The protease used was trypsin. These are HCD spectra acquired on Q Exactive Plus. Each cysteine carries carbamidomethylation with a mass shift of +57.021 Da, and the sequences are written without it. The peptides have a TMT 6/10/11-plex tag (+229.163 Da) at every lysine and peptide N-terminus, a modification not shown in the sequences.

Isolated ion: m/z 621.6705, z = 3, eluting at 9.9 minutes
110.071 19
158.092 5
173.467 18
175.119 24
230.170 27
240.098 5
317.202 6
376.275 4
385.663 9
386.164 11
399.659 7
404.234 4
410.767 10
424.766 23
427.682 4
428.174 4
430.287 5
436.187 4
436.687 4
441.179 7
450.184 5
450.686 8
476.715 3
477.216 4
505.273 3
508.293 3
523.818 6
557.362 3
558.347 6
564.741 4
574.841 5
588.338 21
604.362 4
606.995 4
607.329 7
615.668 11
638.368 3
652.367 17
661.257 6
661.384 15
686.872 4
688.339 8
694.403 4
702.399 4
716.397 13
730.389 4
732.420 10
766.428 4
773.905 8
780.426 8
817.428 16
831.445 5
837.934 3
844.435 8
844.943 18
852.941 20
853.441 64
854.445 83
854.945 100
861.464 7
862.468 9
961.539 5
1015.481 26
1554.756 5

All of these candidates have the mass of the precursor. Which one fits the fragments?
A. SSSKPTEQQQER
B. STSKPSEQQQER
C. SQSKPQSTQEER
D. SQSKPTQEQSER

SSSKPTEQQQER, choice A.

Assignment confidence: high
What each peak is: whole tag = 230.170, y_8 = 1015.481, y_1 = 175.119, b_4^2 = 424.766, b_7^2 = 588.338, b_11^2 = 844.943, b_8^2 = 652.367, b_9^2 = 716.397, int(EQQ) = 386.164, precursor-18^3 = 615.668, y_5 = 688.339, b_10^2 = 780.426, y_11^2 = 773.905, b_1 = 317.202, b_6^2 = 523.818, y_1-17 = 158.092, y_9^2 = 686.872, y_10^2 = 730.389, b_2 = 404.234